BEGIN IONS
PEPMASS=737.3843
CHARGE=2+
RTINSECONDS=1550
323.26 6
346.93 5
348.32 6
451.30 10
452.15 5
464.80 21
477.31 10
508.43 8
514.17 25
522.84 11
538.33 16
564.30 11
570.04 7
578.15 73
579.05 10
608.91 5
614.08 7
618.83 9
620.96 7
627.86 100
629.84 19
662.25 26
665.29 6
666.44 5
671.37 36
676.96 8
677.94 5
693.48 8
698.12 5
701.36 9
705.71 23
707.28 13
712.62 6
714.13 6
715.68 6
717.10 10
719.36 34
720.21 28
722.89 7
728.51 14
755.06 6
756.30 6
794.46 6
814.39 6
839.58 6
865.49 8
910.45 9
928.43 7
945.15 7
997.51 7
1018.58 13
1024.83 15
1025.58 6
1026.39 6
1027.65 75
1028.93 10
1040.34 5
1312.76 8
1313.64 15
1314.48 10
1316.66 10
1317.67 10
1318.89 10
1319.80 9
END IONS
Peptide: [TMTpro]-GDSHLNVQVSN
ID confidence: very strong, 99%
Alternatives: -
PTMs: a TMTpro tag on the N-terminus
Calculated monoisotopic mass: 1472.7544 Da
Mass error: -0.2 ppm
Matched intensity: 43%
From protein: Protein LYRIC (Mtdh, Q80WJ7)
Protein's organism: Mus musculus
Measured neutral mass: 1472.754 Da
Annotated peaks: y8 910.45; y9 +S 997.51; b2 +[TMTpro]-GD 477.31; b3 +S 564.30; b4 +H 701.36; b5 +L 814.39; b6 +N 928.43; b6++ 464.80; b7 +V 1027.65; b8++ +Q 578.15; b9++ +V 627.86; b10++ +S 671.37; y7-NH3 756.30; p-H2O++ 728.51

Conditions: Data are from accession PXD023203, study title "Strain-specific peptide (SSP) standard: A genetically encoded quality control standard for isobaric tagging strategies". Organism(s): Mus musculus. Sample conditions: material: liver; mixed channels: liver from 8 mouse strains (129S1/SvImJ, A/J, C57BL/6J, CAST/EiJ, NOD/ShiLtJ, NZO/HlLtJ, PWK/PhJ, WSB/EiJ). Protease for the digest: trypsin. Acquisition: CID on Orbitrap Eclipse. The fragment scans are low resolution (about ±0.5 m/z).